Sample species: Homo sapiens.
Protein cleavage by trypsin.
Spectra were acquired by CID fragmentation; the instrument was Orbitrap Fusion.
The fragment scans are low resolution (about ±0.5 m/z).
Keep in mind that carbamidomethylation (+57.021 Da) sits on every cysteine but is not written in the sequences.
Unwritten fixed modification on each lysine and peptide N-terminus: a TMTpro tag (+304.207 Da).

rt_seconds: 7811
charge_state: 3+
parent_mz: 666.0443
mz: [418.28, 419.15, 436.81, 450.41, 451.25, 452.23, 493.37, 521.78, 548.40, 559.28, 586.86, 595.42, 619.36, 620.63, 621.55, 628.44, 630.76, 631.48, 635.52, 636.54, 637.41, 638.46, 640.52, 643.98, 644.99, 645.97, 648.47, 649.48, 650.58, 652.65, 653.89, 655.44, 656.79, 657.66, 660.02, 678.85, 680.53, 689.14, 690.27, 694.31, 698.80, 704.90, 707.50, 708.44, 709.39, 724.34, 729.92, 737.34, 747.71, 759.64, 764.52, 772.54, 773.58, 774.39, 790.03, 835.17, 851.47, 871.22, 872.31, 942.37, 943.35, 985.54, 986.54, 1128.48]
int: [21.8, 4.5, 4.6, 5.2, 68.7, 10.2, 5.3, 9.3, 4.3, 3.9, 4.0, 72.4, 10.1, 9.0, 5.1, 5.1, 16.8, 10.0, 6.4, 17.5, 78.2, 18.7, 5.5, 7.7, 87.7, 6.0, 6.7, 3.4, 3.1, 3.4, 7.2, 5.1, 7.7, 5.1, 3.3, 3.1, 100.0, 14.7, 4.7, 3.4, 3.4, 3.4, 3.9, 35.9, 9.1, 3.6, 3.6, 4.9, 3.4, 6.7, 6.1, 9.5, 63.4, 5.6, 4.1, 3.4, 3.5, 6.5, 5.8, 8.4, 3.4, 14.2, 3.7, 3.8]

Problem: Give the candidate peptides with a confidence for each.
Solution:
1) LPGGNEIGM[+15.9949]VAWK, probability 99%

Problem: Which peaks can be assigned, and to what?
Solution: y(1)+ at 451.25, y(2)+ at 637.41, y(3)+ at 708.44, y(12)++ at 790.03, b(1)+ at 418.28, b(7)+ at 985.54, b(8)++ at 521.78, b(9)++ at 595.42, b(10)++ at 644.99, b(11)++ at 680.53, b(12)++ at 773.58, y(2)-H2O+ at 619.36, b(1)+ isotope at 419.15, y(1)+ isotope at 452.23, y(2)+ isotope at 638.46, y(3)+ isotope at 709.39, b(7)+ isotope at 986.54

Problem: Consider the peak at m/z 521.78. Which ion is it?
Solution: mz=521.78; ion=b(8)++; description=the first 8 residues (LPGGNEIG), charge 2+

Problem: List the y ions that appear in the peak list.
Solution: y1, y2, y3 and y12.